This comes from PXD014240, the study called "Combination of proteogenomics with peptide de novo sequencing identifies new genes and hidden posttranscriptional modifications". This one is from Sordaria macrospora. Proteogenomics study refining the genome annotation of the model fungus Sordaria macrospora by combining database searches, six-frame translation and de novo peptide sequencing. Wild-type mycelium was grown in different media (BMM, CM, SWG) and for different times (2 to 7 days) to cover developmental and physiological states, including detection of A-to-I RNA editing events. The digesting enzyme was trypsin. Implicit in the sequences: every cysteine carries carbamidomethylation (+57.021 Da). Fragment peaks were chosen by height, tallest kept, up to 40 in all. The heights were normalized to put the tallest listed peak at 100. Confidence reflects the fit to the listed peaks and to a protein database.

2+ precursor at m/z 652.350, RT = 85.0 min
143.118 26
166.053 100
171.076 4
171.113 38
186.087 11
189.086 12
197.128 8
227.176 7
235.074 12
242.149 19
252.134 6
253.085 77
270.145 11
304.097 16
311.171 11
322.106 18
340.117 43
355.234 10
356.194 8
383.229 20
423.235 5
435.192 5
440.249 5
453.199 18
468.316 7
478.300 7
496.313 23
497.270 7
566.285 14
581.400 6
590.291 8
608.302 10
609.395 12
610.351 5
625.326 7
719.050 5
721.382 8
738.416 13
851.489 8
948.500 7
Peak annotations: 166.053 is y(1) +M(ox), 253.085 is y(2) +S, 340.117 is y(3) +S, 453.199 is y(4) +L, 566.285 is y(5) +L, 948.500 is y(9), 171.113 is b(2) +GL, 242.149 is b(3) +A, 356.194 is b(4) +N, 625.326 is b(7) +PTA, 738.416 is b(8) +L, 851.489 is b(9) +L, 189.086 is y(2)-CH4SO, 235.074 is y(2)-H2O, 322.106 is y(3)-H2O, 435.192 is y(4)-H2O, 608.302 is b(7)-NH3, 721.382 is b(8)-NH3, 143.118 is a(2), 186.087 is int. AN, 227.176 is int. LL, 252.134 is int. PTA-H2O, 270.145 is int. PTA, 383.229 is int. PTAL, 496.313 is int. PTALL, 609.395 is int. PTALLL
Putative peptide: GLANPTALLLSSM(ox)
Estimated confidence: 99%
Molecular formula: C56H98N14O19S
Source protein: Isocitrate dehydrogenase [NAD] subunit 2, mitochondrial (SMACR_00855, A0A8S9A8N9)
Taxon: Sordaria macrospora
Neutral mass: 1302.685 Da
Cleavage: one end was not made by the enzyme